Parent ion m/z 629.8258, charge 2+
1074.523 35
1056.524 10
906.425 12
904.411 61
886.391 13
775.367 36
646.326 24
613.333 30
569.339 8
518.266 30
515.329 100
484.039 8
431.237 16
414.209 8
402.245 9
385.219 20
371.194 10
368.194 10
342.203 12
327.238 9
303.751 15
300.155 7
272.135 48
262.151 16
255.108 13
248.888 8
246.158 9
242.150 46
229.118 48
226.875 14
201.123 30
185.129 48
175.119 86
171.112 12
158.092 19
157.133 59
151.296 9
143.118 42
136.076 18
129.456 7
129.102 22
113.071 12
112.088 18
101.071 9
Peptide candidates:
1. ALGIEEQSGGAAR: 99%
Chemical formula: C51H87N17O20
Theoretical neutral mass: 1257.6313 Da
Backbone bonds with an ion: 9 of 12
Taxon: Drosophila melanogaster
Measured neutral mass: 1257.637 Da
Annotated peaks: {"y1": 175.119, "y9": 904.411, "a2": 157.133, "b2": 185.129, "b3": 242.150, "LG-CO internal": 143.118, "y8": 775.367, "y11": 1074.523, "y6": 518.266, "y7": 646.326, "y1-NH3": 158.092, "immonium R-NH3": 112.088, "y5": 431.237, "y9-H2O": 886.391, "LG internal": 171.112, "y2": 246.158, "immonium Q": 101.071, "y5-NH3": 414.209, "GIE internal": 300.155}

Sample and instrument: Sample species: Drosophila melanogaster. Digestion: trypsin. Instrument: Q Exactive; fragmentation: HCD.